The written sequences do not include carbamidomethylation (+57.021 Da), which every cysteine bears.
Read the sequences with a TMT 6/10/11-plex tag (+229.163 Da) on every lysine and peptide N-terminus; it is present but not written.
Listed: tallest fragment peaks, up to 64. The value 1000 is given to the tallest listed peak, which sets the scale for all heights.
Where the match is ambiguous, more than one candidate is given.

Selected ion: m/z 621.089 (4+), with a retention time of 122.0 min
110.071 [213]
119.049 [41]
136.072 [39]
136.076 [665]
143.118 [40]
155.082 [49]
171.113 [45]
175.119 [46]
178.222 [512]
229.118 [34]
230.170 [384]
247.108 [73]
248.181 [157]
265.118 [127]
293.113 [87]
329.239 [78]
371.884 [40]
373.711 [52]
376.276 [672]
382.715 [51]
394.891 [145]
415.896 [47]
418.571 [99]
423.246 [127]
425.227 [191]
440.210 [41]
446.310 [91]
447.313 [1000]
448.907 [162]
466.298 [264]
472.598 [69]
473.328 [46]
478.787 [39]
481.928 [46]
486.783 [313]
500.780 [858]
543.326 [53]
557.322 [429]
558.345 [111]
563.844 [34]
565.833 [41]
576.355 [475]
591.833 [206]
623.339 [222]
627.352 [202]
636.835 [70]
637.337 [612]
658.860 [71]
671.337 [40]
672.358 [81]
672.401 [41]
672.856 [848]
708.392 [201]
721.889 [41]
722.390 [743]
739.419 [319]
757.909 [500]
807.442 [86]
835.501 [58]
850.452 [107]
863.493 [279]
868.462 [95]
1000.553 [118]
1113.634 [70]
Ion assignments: 376.276 [y1 +K]; 447.313 [y2 +A]; 576.355 [y3 +E]; 739.419 [y4 +Y]; 868.462 [y5 +E]; 329.239 [b1 +V]; 466.298 [b2 +H]; 382.715 [b5^2 +PNS]; 863.493 [b6 +V]; 1000.553 [b7 +H]; 500.780 [b7^2]; 1113.634 [b8 +I]; 557.322 [b8^2]; 371.884 [b8^3]; 637.337 [b9^2 +C]; 425.227 [b9^3]; 672.856 [b10^2 +A]; 448.907 [b10^3]; 722.390 [b11^2 +V]; 481.928 [b11^3]; 757.909 [b12^2 +A]; 807.442 [b13^2 +V]; 558.345 [y3-H2O]; 850.452 [y5-H2O]; 373.711 [b5-H2O^2]; 423.246 [b6-H2O^2]; 835.501 [a6]; 143.118 [AV-CO internal]; 171.113 [AV internal]; 229.118 [VE internal]; 265.118 [EY-CO internal]; 293.113 [EY internal]; 110.071 [imm(H)]; 136.076 [imm(Y)]; 230.170 [tag ion]
Likeliest peptide: VHPNSVHICAVAVEYEAK, probability 99%
Modifications: only the fixed ones | Theoretical neutral mass: 2480.3252 Da | Matched intensity: 76% | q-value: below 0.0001 | From protein: NADPH--cytochrome P450 reductase (Por, P37040) | Protein positions: 464-481 | Protein's organism: Mus musculus

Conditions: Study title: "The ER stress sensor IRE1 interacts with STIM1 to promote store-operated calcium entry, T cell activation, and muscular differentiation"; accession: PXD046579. Organism of origin: Mus musculus. Experimental condition: strain: mouse embryonic fibroblasts; material: cells; medium: 25 mM glucose medium; extract: Fe-NTA phosphopeptide enrichment; mixed genotypes: IRE1 knockout and IRE1 knockout with IRE1-HA re-expression. enzyme=trypsin. Instrument: Orbitrap Fusion Lumos (fragmentation by HCD).